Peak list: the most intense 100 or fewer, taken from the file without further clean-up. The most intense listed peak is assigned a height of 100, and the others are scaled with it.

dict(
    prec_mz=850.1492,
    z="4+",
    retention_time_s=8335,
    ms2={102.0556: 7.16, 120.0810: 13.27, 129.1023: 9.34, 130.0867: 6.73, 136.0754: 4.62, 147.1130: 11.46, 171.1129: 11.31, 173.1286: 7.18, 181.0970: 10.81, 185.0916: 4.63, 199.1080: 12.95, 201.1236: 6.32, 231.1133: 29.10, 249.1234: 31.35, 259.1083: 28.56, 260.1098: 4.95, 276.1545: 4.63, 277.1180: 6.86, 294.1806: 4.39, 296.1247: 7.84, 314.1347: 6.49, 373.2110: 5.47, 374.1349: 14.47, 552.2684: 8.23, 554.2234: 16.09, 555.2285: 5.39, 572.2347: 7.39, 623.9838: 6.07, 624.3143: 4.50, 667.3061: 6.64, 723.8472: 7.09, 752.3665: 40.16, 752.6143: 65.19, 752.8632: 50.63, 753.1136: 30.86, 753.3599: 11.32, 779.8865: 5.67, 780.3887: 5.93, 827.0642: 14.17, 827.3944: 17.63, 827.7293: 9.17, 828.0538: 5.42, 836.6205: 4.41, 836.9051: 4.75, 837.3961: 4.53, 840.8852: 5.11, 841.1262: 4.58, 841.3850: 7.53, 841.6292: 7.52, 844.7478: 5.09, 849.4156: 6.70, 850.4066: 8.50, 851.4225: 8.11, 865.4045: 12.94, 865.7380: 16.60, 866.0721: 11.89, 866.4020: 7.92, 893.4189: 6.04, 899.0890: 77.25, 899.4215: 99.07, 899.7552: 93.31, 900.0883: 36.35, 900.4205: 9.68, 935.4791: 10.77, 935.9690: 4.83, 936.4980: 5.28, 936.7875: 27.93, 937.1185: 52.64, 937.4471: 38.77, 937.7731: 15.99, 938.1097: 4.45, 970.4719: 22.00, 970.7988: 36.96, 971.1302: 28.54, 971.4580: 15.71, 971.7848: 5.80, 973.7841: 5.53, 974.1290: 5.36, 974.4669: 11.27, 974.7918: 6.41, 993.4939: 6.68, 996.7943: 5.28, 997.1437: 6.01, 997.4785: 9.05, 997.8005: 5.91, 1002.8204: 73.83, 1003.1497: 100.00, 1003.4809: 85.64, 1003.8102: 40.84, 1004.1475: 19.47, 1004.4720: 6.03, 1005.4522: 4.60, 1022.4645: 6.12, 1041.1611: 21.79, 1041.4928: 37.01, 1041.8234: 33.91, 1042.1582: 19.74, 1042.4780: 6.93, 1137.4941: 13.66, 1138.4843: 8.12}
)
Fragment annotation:
m/z 102.0556: a1
m/z 120.0810: immonium F
m/z 129.1023: y1-H2O
m/z 130.0867: y1-NH3
m/z 147.1130: y1
m/z 171.1129: internal PT-CO
m/z 173.1286: internal SL-CO
m/z 181.0970: internal PT-H2O
m/z 185.0916: internal PS
m/z 199.1080: internal PT
m/z 201.1236: internal SL
m/z 231.1133: y4-NH3^2
m/z 249.1234: a2
m/z 259.1083: b2-H2O
m/z 260.1098: b2-H2O 13C
m/z 276.1545: y2
m/z 277.1180: b2
m/z 296.1247: internal DPT-H2O
m/z 314.1347: internal DPT
m/z 374.1349: b3-H2O
m/z 572.2347: b5-H2O
m/z 752.3665: y27^4
m/z 752.6143: y27^4 13C
m/z 752.8632: y27^4 13C2
m/z 753.1136: y27^4 13C3
m/z 827.0642: y22^3
m/z 827.3944: y22^3 13C
m/z 827.7293: y22^3 13C2
m/z 865.4045: y23^3
m/z 865.7380: y23^3 13C
m/z 866.0721: y23^3 13C2
m/z 866.4020: y23^3 13C3
m/z 899.0890: y24^3
m/z 899.4215: y24^3 13C
m/z 899.7552: y24^3 13C2
m/z 900.0883: y24^3 13C3
m/z 935.4791: b17-NH3^2
m/z 936.7875: y25^3
m/z 937.1185: y25^3 13C
m/z 937.4471: y25^3 13C2
m/z 970.4719: y26^3
m/z 970.7988: y26^3 13C
m/z 971.1302: y26^3 13C2
m/z 971.4580: y26^3 13C3
m/z 1002.8204: y27^3
m/z 1003.1497: y27^3 13C
m/z 1003.4809: y27^3 13C2
m/z 1003.8102: y27^3 13C3
m/z 1005.4522: y9-NH3
m/z 1022.4645: y9
m/z 1041.1611: y28^3
m/z 1041.4928: y28^3 13C
m/z 1041.8234: y28^3 13C2
m/z 1042.1582: y28^3 13C3
m/z 1137.4941: y10
Leading candidate: EFDPTITDASLSLPSRRMQN[+0.9840]DTAENETTEK
Confidence: weak
Also possible: EFDPTITDASLSLPSRRMQ[+0.9840]NDTAENETTEK [very weak]
Too few site-determining ions to place the modification firmly.
From protein: Caldesmon (CALD1, Q05682)
Location: 120-149
Organism: Homo sapiens

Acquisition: The sample originates from Homo sapiens. Sample conditions: material: colorectal tissue, microdissected cells (FFPE); clinical group: adenoma. The digest was prepared with trypsin. Fragmentation mode: HCD.